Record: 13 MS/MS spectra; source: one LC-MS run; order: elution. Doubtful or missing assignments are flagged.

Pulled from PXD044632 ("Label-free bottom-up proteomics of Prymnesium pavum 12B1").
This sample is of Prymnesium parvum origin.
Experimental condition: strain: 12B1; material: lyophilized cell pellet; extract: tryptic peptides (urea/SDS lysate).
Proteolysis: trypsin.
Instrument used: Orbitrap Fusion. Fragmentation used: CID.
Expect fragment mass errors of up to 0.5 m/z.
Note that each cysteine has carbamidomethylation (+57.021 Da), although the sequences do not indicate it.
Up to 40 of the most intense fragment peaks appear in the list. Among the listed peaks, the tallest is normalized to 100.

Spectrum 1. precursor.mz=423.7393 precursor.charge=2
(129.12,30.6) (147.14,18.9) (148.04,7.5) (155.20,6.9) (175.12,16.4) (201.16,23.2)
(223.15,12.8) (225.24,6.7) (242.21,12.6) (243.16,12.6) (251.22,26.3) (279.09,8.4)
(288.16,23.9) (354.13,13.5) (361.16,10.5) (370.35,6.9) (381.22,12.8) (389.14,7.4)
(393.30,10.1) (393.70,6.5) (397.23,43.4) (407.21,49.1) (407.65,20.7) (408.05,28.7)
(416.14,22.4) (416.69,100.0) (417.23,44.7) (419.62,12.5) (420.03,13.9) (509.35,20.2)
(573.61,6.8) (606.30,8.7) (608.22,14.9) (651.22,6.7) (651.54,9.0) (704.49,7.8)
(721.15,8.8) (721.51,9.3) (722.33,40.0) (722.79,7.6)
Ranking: no peptide assigned

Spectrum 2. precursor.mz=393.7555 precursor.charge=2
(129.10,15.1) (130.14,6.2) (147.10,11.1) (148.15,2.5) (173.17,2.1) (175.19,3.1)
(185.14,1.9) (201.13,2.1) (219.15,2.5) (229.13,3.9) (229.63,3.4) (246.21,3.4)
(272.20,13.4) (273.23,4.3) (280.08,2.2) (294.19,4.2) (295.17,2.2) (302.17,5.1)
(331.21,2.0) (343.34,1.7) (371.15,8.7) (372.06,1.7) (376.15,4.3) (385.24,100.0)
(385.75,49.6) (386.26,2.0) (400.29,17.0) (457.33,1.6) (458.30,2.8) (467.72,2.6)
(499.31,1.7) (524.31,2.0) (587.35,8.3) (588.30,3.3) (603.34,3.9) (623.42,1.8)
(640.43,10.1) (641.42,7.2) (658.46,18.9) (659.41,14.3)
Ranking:
1. KAEVLVK (good)
What each peak is: y1-18 (129.10) | y1 (147.10) | y2-17 (229.13) | y4^2 (229.63) | y2 (246.21) | y5^2 (294.19) | prec-18^2 (385.24) | a4 (400.29) | y4 (458.30) | b5-17 (524.31) | y5 (587.35) | y5 M+1 (588.30) | b6-17 (623.42) | b6 (640.43) | y6 (658.46)

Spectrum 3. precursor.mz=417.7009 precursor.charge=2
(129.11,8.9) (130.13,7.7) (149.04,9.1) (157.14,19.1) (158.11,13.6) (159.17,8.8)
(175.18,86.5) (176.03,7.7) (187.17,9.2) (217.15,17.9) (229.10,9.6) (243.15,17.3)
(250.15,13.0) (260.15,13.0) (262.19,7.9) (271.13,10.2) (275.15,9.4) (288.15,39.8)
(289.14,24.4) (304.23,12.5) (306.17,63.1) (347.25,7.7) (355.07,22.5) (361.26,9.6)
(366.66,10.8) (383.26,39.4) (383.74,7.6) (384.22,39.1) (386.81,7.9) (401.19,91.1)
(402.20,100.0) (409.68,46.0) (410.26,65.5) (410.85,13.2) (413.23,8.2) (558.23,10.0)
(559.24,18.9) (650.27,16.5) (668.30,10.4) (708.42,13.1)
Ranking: unassigned

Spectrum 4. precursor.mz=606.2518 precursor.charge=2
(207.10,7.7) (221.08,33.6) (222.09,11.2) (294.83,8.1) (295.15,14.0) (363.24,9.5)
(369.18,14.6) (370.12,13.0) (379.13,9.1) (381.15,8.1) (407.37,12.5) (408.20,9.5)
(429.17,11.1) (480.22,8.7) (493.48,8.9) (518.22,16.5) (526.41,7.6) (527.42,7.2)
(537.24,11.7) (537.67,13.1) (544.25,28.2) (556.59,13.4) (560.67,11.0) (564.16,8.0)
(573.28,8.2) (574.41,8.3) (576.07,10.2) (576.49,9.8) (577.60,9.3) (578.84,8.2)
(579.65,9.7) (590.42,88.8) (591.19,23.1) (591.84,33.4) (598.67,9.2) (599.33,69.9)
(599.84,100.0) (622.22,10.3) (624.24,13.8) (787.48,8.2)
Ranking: no confident match

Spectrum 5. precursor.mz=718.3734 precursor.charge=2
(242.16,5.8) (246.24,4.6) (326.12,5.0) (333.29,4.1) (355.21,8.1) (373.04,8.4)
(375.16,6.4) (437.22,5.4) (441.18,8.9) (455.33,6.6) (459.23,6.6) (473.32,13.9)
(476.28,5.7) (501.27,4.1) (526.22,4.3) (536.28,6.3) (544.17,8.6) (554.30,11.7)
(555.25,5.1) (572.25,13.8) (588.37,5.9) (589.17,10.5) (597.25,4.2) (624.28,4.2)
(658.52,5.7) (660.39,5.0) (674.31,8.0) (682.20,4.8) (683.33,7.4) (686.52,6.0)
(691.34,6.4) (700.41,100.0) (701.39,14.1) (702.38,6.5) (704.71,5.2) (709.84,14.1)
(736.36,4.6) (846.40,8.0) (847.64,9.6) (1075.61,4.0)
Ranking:
1. TSATTQSVANTAKR (good)
What each peak is: b3-18 (242.16) | a4 (333.29) | b6-18 or y5-17 (572.25) | y5 (589.17) | y12^2 (624.28) | y6 (660.39) | y8 (846.40) | y10 (1075.61)

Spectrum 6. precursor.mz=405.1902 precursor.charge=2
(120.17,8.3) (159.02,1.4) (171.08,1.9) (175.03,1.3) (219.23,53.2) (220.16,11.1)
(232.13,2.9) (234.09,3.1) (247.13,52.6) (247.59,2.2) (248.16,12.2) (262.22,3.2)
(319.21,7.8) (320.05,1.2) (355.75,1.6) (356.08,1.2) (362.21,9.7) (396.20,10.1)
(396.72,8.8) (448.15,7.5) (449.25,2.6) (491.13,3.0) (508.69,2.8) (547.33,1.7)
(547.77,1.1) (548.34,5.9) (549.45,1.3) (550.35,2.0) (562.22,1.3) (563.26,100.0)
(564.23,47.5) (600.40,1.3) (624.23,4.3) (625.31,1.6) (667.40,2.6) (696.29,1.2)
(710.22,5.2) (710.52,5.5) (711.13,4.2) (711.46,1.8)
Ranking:
1. VFDESGR (good)
What each peak is: immonium F (120.17) | a2 (219.23) | y2 (232.13) | b2 (247.13) | y3 (319.21) | b3 (362.21) | prec-18^2 (396.20) | y4 (448.15) | y4 M+1 (449.25) | b4 (491.13) | a5 (550.35) | y5 (563.26) | y5 M+1 (564.23) | y6 (710.22)

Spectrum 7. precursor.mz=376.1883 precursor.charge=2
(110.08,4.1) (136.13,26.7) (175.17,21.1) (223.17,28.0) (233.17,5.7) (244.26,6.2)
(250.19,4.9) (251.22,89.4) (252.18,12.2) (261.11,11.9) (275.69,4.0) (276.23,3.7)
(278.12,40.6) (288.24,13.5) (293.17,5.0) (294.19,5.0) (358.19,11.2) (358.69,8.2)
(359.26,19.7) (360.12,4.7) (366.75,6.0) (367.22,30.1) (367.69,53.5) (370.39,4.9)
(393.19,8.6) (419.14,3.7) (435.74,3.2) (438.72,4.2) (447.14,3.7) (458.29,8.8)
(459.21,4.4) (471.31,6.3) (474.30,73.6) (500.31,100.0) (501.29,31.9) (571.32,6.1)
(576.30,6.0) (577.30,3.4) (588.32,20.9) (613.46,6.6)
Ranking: unknown

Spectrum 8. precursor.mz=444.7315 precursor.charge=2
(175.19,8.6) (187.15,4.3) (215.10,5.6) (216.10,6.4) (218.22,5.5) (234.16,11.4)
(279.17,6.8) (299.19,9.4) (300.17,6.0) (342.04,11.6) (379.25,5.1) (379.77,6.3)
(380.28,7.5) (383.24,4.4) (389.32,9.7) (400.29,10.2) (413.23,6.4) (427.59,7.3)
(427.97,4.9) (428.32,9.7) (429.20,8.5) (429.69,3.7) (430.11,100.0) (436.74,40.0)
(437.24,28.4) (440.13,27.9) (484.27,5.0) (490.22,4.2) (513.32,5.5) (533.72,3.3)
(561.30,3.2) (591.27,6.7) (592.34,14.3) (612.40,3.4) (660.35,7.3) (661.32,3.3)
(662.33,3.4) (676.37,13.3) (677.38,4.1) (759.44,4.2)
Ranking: unassigned

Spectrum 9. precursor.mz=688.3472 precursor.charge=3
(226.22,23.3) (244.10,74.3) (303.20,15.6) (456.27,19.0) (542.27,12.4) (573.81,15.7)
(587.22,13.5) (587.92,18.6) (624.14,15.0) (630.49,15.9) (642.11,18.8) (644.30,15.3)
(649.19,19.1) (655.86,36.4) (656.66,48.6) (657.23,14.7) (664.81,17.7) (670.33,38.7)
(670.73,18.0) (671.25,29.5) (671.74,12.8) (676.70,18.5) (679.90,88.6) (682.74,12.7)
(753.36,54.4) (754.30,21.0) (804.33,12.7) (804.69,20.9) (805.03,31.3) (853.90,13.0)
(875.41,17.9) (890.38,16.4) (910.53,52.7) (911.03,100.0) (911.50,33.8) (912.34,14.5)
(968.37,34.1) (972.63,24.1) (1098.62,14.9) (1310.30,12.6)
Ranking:
1. KLATDTAHQSQEPPSLDPK (good)
What each peak is: y2-18 (226.22) | y2 (244.10) | y5-17 (542.27) | b6 (630.49) | b12^2 (655.86) | y6 (656.66) | y7 (753.36) | y7 M+1 (754.30) | b17^2 (910.53) | y18^2 (968.37)

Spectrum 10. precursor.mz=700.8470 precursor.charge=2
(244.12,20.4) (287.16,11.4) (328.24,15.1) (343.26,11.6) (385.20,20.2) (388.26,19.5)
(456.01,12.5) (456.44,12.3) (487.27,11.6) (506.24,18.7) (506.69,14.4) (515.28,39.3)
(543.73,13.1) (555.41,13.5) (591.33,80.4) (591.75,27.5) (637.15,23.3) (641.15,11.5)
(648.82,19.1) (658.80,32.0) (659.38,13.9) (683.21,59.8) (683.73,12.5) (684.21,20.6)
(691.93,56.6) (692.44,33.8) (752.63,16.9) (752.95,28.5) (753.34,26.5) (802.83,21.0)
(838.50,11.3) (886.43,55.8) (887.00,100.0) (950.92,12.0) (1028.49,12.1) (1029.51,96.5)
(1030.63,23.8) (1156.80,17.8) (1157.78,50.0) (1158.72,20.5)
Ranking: no reliable match

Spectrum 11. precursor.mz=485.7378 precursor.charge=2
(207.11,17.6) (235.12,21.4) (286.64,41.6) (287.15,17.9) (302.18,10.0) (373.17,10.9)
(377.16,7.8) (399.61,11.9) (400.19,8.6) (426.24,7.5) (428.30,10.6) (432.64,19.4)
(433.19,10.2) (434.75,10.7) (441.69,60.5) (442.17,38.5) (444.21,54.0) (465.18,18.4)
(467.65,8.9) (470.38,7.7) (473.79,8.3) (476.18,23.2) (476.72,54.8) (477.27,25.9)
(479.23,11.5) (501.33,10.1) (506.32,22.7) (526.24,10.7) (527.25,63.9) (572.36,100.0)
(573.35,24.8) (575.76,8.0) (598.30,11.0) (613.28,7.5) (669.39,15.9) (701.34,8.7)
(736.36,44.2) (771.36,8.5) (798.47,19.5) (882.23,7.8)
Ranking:
1. WDAAPTPGR (tentative)
What each peak is: b2 (302.18) | b3 (373.17) | b4-18 (426.24) | b4 (444.21) | prec-18^2 (476.72) | y5 (527.25) | y6 (598.30) | y7 (669.39)

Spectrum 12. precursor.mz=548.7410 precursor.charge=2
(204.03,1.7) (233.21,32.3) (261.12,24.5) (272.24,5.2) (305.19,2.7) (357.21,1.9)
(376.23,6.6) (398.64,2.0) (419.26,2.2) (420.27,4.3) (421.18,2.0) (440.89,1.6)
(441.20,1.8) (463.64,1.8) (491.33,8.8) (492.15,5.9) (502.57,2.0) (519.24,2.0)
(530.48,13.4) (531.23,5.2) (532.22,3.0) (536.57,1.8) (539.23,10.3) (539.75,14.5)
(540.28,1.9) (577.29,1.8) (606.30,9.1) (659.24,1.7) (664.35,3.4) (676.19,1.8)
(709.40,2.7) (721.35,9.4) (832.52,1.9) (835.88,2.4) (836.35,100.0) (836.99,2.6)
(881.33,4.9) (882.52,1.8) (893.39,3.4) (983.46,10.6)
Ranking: no reliable match

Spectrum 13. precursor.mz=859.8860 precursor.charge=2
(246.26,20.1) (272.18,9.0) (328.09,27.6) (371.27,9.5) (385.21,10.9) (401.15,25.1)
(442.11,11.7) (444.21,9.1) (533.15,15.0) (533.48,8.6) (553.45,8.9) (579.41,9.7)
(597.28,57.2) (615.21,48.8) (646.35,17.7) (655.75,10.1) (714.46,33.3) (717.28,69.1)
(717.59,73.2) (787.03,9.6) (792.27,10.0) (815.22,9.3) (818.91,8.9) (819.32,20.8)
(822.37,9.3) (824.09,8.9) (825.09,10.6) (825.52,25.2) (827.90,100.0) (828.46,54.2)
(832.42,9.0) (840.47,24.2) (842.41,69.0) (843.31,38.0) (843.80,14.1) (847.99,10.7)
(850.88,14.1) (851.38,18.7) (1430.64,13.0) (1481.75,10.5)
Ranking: unknown